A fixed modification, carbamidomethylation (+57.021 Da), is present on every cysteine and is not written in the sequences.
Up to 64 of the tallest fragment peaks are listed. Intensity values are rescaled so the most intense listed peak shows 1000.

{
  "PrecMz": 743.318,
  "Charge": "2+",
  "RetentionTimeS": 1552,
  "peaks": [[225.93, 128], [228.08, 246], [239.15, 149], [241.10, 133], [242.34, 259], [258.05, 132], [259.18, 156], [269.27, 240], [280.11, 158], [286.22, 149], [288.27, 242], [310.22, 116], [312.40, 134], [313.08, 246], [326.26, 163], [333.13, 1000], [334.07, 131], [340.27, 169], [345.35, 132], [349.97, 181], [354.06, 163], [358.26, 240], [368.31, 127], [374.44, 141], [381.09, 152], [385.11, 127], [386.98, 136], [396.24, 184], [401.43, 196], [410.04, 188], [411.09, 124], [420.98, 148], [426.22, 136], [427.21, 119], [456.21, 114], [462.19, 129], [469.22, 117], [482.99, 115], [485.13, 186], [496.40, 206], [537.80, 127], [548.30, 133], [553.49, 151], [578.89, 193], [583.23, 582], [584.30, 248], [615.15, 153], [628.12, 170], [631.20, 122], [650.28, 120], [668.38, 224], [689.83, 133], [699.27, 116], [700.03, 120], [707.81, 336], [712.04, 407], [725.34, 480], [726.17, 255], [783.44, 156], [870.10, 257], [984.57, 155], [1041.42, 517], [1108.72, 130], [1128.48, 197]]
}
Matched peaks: y2 +WK = 333.13, y3 +Y = 496.40, y4 +S = 583.23, y5 +E = 712.04, y6 +A = 783.44, y8 +NS = 984.57, y9 +G = 1041.42, y10 +S = 1128.48, y12++ +GN = 650.28, y13++ +D = 707.81, b4 = 358.26, b3-H2O = 225.93, b6-NH3 = 485.13, y4 isotope = 584.30
Match: ADGNSGNSAESYWK, 0.99
PTMs: none | Chemical formula: C62H88N18O25 | Explained intensity: 35% | Protein match: Uncharacterized membrane protein YjcL (yjcL, O31634) | Residues: 196-209 | Residues whose order the peaks leave open: G3-N4, N7-S8, W13-K14

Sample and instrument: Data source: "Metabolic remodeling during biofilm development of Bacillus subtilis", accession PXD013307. Sample source (organism): Bacillus subtilis subsp. subtilis NCIB 3610 = ATCC 6051 = DSM 10. The sample: strain: NCIB 3610; material: pellicle biofilm cells; time: 28 h. The sample was digested using trypsin. Acquired with HCD fragmentation. Expect fragment mass errors of up to 0.5 m/z.